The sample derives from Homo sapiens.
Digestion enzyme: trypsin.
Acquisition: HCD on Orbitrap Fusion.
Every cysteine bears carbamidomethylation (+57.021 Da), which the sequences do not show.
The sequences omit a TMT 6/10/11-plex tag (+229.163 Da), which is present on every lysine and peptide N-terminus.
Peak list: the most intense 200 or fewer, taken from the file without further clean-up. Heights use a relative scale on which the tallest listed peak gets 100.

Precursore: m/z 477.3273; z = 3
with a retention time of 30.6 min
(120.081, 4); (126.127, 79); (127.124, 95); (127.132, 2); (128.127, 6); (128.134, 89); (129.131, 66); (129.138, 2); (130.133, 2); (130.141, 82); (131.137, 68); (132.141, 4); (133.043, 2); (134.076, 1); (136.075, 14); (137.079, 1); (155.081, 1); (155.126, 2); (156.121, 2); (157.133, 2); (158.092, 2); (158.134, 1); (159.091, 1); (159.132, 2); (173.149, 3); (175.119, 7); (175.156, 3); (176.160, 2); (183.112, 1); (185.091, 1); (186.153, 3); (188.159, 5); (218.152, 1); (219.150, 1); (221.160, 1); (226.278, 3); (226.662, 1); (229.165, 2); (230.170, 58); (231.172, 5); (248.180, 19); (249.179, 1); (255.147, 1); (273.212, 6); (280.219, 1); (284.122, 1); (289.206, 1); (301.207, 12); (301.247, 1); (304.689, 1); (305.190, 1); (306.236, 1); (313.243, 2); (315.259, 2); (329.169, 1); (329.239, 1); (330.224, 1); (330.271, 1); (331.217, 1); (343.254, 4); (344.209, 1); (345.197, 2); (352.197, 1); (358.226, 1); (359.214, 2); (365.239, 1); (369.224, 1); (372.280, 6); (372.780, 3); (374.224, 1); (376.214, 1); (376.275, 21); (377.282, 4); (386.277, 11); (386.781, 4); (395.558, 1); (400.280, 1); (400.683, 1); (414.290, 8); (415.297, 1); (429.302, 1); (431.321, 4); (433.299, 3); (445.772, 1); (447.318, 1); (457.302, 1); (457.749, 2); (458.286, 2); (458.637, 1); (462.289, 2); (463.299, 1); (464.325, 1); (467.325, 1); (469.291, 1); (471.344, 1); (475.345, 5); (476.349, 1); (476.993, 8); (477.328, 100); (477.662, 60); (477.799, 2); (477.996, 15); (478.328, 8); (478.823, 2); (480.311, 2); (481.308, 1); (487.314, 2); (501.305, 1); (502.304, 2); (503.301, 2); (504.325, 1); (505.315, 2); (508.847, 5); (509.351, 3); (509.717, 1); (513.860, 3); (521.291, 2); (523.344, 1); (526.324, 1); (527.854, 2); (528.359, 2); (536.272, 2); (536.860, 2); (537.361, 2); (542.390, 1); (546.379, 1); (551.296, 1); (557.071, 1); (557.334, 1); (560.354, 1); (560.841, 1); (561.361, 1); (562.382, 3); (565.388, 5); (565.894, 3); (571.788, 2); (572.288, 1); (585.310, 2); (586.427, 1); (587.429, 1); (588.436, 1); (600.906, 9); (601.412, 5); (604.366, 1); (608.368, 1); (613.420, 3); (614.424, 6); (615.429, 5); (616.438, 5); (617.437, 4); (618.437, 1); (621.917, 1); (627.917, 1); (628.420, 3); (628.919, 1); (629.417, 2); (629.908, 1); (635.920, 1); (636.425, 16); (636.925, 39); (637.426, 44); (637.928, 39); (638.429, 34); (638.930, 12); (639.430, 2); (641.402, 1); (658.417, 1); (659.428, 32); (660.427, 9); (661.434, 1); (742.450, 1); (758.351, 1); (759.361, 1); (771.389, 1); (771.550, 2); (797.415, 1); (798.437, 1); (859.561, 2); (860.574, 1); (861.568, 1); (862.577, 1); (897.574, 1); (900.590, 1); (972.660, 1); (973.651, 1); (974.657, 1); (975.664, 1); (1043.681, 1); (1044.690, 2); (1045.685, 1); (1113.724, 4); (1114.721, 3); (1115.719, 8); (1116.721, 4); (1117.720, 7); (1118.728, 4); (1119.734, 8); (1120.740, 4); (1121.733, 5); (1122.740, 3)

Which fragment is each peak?
ion	m/z
reporter ion	126.127
reporter ion	127.124
reporter ion	127.132
reporter ion	128.127
reporter ion	128.134
reporter ion	129.131
reporter ion	129.138
reporter ion	130.133
reporter ion	130.141
reporter ion	131.137
reporter ion isotope	132.141
cleaved tag	230.170
cleaved tag isotope	231.172
a_1	273.212
b_1	301.207
y_1	376.275
y_1 isotope	377.282
b_3²⁺	386.277
b_3²⁺ isotope	386.781
b_2	414.290
b_2 isotope	415.297
y_2	475.345
y_2 isotope	476.349
precursor³⁺	477.328
precursor³⁺ isotope	477.662
precursor³⁺ 2nd isotope	477.996
precursor³⁺ 3rd isotope	478.328
y_5²⁺	508.847
y_5²⁺ isotope	509.351
b_6²⁺	527.854
b_6²⁺ isotope	528.359
y_6²⁺	565.388
y_6²⁺ isotope	565.894
y_4	659.428
y_4 isotope	660.427
y_4 2nd isotope	661.434
b_3	771.550

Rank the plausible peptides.
- ALKPSVK [99%]

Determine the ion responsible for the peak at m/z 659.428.
The peak at m/z 659.428 is y_4: the last 4 residues (PSVK), charge 1+.

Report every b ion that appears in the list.
b1, b2, b3 and b6.

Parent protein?
Serine racemase (SRR, Q9GZT4), residues 199 to 205.